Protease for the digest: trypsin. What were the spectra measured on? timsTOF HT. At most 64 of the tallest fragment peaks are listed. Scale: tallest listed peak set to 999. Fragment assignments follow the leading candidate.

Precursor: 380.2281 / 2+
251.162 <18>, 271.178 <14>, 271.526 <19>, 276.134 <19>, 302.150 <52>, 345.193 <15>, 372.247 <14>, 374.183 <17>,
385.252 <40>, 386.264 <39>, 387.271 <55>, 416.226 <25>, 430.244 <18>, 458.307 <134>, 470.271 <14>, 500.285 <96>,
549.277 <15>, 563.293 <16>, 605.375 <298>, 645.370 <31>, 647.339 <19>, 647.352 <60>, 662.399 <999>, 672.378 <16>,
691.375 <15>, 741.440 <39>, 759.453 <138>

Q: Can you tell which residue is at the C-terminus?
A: Arginine (R).

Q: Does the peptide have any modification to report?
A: Modifications to report: none.

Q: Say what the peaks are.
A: 271.178 y2-NH3, 276.134 internal-GFA, 302.150 b3, 387.271 y3, 458.307 y4, 605.375 y5, 645.370 y6-NH3, 662.399 y6, 759.453 p

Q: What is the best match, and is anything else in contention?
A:
1. PGFAVIR: confident

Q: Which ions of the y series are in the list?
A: y3, y4, y5 and y6.

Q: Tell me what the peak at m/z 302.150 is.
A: m/z 302.150 is b3: the first 3 residues (PGF), charge 1+.